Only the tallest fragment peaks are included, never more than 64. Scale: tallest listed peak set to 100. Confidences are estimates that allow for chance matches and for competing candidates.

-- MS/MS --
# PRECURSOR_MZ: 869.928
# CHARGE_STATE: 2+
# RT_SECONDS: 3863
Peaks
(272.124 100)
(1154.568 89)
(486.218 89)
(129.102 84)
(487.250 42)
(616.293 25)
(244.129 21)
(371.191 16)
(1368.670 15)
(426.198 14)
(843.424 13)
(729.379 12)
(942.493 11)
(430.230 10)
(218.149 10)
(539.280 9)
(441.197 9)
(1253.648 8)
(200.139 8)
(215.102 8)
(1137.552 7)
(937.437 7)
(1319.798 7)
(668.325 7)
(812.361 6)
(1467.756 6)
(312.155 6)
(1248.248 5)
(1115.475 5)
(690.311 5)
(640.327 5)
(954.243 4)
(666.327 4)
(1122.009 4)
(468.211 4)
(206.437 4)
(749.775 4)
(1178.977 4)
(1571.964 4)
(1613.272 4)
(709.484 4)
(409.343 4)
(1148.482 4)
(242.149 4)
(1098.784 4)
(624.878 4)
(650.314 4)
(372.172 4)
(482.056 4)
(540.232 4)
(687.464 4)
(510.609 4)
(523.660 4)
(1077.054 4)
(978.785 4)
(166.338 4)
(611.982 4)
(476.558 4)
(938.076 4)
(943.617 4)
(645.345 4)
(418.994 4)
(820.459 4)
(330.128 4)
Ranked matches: {"[Carbamyl]-VDIDVPDVNIEGPDAK": "very strong"}
Modified residues: carbamylation on the N-terminus; Chemical formula: C74H119N19O29; Intensity explained: 62%; Bond coverage: 10 of 15; Protein: Neuroblast differentiation-associated protein AHNAK (AHNAK, Q09666); Protein's organism: Homo sapiens; Neutral mass: 1737.841 Da
Labelled peaks:
* 129.102 = y1-H2O
* 200.139 = y2-H2O
* 215.102 = int DV
* 218.149 = y2
* 312.155 = int DVP
* 371.191 = b3
* 426.198 = int PDVN
* 430.230 = y4
* 468.211 = b4-H2O
* 486.218 = b4
* 487.250 = y5
* 539.280 = int PDVNI
* 616.293 = y6
* 668.325 = int PDVNIE
* 729.379 = y7
* 843.424 = y8
* 942.493 = y9
* 1137.552 = y11-NH3
* 1154.568 = y11
* 1253.648 = y12
* 1368.670 = y13

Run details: Origin (species): Homo sapiens. Conditions of this sample: clinical group: histologically normal; time: adult; material: CD8+ T cells; extract: SDS-PAGE gel protein fractionation; method: gel fractionation, LTQ Orbitrap Elite; fraction: 04. The protein sample was treated with trypsin for digestion. MS2 fragmentation method: HCD.